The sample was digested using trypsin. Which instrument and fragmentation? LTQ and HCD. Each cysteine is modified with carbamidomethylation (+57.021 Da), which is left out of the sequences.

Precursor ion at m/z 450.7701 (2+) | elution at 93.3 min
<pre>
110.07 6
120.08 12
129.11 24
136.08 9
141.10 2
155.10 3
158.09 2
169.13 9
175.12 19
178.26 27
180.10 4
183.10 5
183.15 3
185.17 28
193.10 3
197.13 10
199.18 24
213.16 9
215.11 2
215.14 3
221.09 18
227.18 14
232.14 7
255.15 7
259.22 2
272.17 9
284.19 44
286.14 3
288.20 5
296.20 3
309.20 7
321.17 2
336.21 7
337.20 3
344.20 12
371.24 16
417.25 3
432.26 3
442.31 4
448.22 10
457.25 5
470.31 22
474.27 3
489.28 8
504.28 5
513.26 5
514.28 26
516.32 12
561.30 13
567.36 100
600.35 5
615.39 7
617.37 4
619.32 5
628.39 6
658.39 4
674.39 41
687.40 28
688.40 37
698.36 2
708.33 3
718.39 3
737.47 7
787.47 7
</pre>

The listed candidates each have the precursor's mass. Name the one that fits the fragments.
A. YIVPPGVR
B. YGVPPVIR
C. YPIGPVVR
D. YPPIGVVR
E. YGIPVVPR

E. The matched b and y ions number 2 for A, 5 for B, 3 for C, 2 for D and 8 for E.

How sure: 99%
Peak identities: y1 = 175.12, y2 = 272.17, y3 = 371.24, y4 = 470.31, y5 = 567.36, y5++ = 284.19, y7 = 737.47, b2 = 221.09, y1-NH3 = 158.09, y2-NH3 = 255.15, a2 = 193.10, PVV internal = 296.20, immonium Y = 136.08